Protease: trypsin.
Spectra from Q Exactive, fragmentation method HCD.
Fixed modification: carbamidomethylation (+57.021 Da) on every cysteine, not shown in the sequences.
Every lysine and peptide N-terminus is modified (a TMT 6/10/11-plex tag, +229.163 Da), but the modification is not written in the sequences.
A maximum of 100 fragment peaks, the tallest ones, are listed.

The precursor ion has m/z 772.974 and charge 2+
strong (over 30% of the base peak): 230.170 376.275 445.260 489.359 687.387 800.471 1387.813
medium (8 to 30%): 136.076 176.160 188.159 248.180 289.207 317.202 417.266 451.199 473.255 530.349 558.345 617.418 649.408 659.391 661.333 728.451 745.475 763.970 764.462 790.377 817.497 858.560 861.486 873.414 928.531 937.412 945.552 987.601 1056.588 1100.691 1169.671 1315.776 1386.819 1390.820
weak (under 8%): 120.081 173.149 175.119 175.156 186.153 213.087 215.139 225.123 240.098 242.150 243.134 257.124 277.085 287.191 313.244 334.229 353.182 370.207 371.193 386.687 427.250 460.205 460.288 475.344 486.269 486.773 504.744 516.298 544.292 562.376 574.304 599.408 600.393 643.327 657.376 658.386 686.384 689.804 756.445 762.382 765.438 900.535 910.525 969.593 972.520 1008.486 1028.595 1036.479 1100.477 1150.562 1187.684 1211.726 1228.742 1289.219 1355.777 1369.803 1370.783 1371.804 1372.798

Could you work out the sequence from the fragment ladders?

From precursor m/z 772.974 and charge 2+, the neutral mass comes to 1543.933 Da.

y ladder, starting at 19.018 for water plus a proton, read from the C-terminus:
y1 376.275: +357.257 = K(+229.16)
y2 489.359: +113.084 = L/I
y3 617.418: +128.059 = Q
y4 745.475: +128.057 = Q
y5 858.560: +113.085 = L/I
y6 987.601: +129.041 = E
y7 1100.691: +113.090 = L/I
y8 1228.742: +128.051 = Q
From the last y ion to the intact peptide (MH+): 316.20 = S with the terminal +229.16

Starting from a proton (1.007), the b series reads from the N-terminus:
b1 317.202: +316.195 = S with the terminal +229.16
b2 445.260: +128.058 = Q
b3 558.345: +113.085 = L/I
b4 687.387: +129.042 = E
b5 800.471: +113.084 = L/I
b6 928.531: +128.060 = Q
b7 1056.588: +128.057 = Q
b8 1169.671: +113.083 = L/I
Remaining mass between the last b ion and MH+ - H2O: 357.26 = K(+229.16)

matched_peptide = SQLELQQLK; calculated_mass = 1543.934 Da. These steps cannot tell L from I.

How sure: 0.99
Ion assignments: cleaved tag = 230.170 | y1+ = 376.275 | b4+ = 687.387 | b2+ = 445.260 | y2+ = 489.359 | b5+ = 800.471 | b6+ = 928.531 | b7+ = 1056.588 | b1+ = 317.202 | y3+ = 617.418 | b3+ = 558.345 | y5+ = 858.560 | y4+ = 745.475 | y6+ = 987.601 | p-NH3++ = 764.462 | a2+ = 417.266 | b8+ = 1169.671 | a3+ = 530.349 | a4+ = 659.391 | p-H2O++ = 763.970 | a1+ = 289.207 | y4-NH3+ = 728.451 | y7+ = 1100.691 | y8+ = 1228.742 | a6+ = 900.535 | internal QL = 242.150 | y3-NH3+ = 600.393 | a7+ = 1028.595 | y8-NH3+ = 1211.726 | internal QLE = 371.193 | internal LE-CO = 215.139 | y6-H2O+ = 969.593 | internal LE = 243.134 | internal QLE-H2O = 353.182 | y3-H2O+ = 599.408 | internal LE-H2O = 225.123 | b2-H2O+ = 427.250 | b6-H2O+ = 910.525 | internal QQ = 257.124 | internal LQQ = 370.207